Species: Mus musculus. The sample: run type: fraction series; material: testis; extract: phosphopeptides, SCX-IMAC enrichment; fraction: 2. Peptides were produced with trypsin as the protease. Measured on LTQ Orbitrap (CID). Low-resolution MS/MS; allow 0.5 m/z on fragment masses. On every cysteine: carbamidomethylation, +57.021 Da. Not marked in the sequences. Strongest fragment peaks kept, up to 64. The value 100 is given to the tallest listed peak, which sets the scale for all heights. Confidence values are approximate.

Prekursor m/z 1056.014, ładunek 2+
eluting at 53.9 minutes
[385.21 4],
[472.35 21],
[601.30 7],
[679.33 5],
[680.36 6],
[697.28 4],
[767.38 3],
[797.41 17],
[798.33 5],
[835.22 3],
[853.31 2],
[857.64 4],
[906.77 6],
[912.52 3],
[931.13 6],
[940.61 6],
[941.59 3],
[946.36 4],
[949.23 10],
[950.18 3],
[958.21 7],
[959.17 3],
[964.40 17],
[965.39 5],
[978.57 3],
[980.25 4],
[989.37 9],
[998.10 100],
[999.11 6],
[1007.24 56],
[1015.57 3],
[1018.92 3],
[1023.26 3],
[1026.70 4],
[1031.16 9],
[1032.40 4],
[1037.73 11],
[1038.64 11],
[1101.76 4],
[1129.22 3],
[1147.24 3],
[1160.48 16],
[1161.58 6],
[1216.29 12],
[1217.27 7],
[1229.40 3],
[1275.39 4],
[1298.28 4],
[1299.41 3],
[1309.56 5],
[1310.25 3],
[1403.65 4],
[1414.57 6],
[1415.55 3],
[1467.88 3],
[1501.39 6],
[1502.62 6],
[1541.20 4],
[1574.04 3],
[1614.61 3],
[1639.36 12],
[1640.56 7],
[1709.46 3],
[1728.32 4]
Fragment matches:
precursor-H3PO4 2+ 1007.24
y4 472.35
y7 797.41
y8 964.40
y10 1160.48
y5 601.30
b7-NH3 680.36
y12 1414.57
y10 M+1 1161.58
b7-H2O 679.33
y7 M+1 798.33
y11-H2O 1309.56
y3 385.21
y13-H3PO4 1403.65
y8-H2O 946.36
b7 697.28
y12 M+1 1415.55
y14 1614.61
b8-NH3 767.38
b9-H3PO4 853.31
First choice: LVGLNLSSS(+79.97)PVS(+79.97)PVESPLR (98%)
Mods: phosphorylation on S9 and phosphorylation on S12
Theoretical neutral mass: 2110.0113 Da
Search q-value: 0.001
Taxon: Mus musculus
Residues the ladder does not order: L1-N5, L6-S7, S8-S9, P10-V11, P13-V14, P17-R19